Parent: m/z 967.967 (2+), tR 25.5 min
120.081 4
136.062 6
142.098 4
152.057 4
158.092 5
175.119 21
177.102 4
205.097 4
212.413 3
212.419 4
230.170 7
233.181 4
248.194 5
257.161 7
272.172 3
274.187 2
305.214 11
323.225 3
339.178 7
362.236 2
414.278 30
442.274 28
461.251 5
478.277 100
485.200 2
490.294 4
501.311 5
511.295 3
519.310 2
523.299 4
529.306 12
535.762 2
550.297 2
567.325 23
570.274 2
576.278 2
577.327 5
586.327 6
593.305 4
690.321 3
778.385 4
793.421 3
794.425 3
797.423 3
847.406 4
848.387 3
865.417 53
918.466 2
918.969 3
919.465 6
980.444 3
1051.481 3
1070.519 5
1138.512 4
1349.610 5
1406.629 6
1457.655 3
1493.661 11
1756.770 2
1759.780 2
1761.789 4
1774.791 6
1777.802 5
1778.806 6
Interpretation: [+304.2071]-HSGPNSADSANDGFVR [very high, 99%]
PTMs: a TMTpro tag on the N-terminus; Explained intensity: 73%; Backbone bonds with an ion: 12 of 15; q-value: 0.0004; Protein: Heterogeneous nuclear ribonucleoprotein F (Hnrnpf, Q9Z2X1); Stretches of unproven order: P4-N5, A10-N11, G13-F14
What each peak is: 175.119 y1, 274.187 y2, 478.277 y4, 593.305 y5, 778.385 y7, 865.417 y8, 980.444 y9, 1051.481 y10, 1138.512 y11, 1349.610 y13, 1406.629 y14, 1493.661 y15, 442.274 b1, 529.306 b2, 586.327 b3, 797.423 b5, 1070.519 b8, 535.762 b8 2+, 1457.655 b12, 158.092 y1-NH3, 257.161 y2-NH3, 461.251 y4-NH3, 576.278 y5-NH3, 690.321 y6-NH3, 847.406 y8-H2O, 848.387 y8-NH3, 511.295 b2-H2O, 570.274 b9-H2O 2+, 414.278 a1, 501.311 a2, 177.102 internal GF-CO, 205.097 internal GF, 485.200 internal PNSAD, 120.081 imm(F), 305.214 cleaved tag

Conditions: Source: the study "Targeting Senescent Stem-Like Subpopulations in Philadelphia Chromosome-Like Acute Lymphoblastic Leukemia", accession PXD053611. Taxonomy: Mus musculus. The sample: run type: fraction series; material: leukemia cells from xenograft; health: CRLF2-rearranged Ph-like B-cell acute lymphoblastic leukemia; treatment: ruxolitinib in vivo; extract: TiO2 phosphopeptide enrichment; mixed channels: ruxolitinib 0, 3, 7, 28, 56 days in two xenograft models; fraction: 13. Protein cleavage by trypsin. Instrument: Q Exactive HF, HCD.